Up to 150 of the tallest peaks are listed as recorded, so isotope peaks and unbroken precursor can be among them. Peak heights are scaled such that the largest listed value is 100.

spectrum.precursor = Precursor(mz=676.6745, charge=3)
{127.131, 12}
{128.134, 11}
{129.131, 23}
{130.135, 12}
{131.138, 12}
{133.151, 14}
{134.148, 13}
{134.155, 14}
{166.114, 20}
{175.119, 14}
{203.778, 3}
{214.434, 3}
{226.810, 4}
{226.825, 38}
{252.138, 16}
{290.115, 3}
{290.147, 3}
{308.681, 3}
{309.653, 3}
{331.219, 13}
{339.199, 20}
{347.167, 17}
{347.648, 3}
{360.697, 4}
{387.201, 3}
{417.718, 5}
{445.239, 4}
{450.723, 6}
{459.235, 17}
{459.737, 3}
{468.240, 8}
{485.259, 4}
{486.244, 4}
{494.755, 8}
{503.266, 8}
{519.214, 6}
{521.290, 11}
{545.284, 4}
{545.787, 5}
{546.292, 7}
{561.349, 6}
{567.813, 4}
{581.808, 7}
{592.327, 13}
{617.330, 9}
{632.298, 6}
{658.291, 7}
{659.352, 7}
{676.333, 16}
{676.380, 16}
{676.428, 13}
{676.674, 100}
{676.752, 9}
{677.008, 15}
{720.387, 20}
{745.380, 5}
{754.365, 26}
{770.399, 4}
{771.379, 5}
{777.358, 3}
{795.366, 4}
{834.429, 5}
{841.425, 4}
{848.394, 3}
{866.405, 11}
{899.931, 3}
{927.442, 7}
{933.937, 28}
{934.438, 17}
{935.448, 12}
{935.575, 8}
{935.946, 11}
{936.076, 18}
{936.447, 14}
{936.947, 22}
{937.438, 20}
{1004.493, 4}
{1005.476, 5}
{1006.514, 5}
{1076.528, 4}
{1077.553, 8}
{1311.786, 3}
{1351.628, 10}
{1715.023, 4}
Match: [TMTpro]-RTDAQNTAAYIGN[Deamidated]GDR 99%
Mods: a TMTpro tag on the N-terminus and deamidation on N13
Molecular formula: C77[13C]7H135N25[15N]2O31
Monoisotopic mass: 2026.9993 Da
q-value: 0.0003
Precursor neutral mass: 2027.002 Da
Peak labels: y1 = 175.119; y2 = 290.147; y3 = 347.167; y5 = 519.214; y6 = 632.298; y7 = 795.366; y8 = 866.405; y13 = 1351.628; b3(2+) = 339.199; b7(2+) = 546.292; b8(2+) = 581.808; b9(2+) = 617.330; b13(2+) = 841.425; b15(2+) = 927.442; y7-H2O = 777.358; y8-H2O = 848.394; prec(3+) = 676.674; reporter = 127.131; reporter = 128.134; reporter = 129.131; reporter = 130.135; reporter = 131.138; reporter = 133.151; reporter = 134.148; reporter = 134.155; prec(3+)+i = 677.008

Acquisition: The proteins were cleaved with trypsin. MS used: Orbitrap Fusion Lumos.